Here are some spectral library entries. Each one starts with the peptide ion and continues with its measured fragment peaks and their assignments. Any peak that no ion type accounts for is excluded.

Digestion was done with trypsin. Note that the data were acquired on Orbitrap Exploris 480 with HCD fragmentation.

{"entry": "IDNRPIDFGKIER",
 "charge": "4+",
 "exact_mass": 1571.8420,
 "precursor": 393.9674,
 "msms": [[120.081,100,"imm. F"],[175.118,44,"y1"],[201.122,10,"a2"],[301.685,16,"y5(2+)"],[304.161,10,"y2"],[375.218,67,"y6(2+)"],[417.246,37,"y3"],[448.917,37,"y11(3+)"],[487.259,86,"y12(3+)"],[596.314,25,"b5"],[602.362,29,"y5"]]}
Conf.: very strong

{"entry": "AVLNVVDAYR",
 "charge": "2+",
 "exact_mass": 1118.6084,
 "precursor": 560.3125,
 "msms": [[136.075,87,"imm. Y"],[143.118,100,"a2"],[171.112,77,"b2"],[175.119,35,"y1"],[409.218,27,"y3"],[524.245,38,"y4"],[623.313,78,"y5"],[722.380,49,"y6"],[836.424,89,"y7"],[949.509,66,"y8"]]}
Conf.: very strong

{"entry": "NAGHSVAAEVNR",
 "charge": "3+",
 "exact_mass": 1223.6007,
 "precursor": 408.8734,
 "msms": [[102.055,57,"imm. E"],[110.071,100,"imm. H"],[158.092,28,"a2"],[175.119,51,"y1"],[289.163,59,"y2"],[294.659,22,"y5(2+)"],[388.230,83,"y3"],[499.262,37,"y4-H2O"],[517.271,89,"y4"],[588.310,79,"y5"],[620.288,25,"b7-NH3"],[659.343,41,"y6"],[845.445,24,"y8"]]}
Conf.: very strong

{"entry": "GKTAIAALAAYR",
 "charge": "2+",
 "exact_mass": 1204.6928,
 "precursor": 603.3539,
 "msms": [[136.075,12,"imm. Y"],[169.097,14,"b2-NH3"],[175.119,13,"y1"],[186.123,100,"b2"],[287.171,10,"b3"],[358.208,14,"b4"],[480.253,10,"y4"],[593.340,11,"y5"],[664.376,27,"y6"],[735.413,69,"y7"],[848.499,35,"y8"],[919.535,34,"y9"],[1020.582,47,"y10"]]}
Conf.: very strong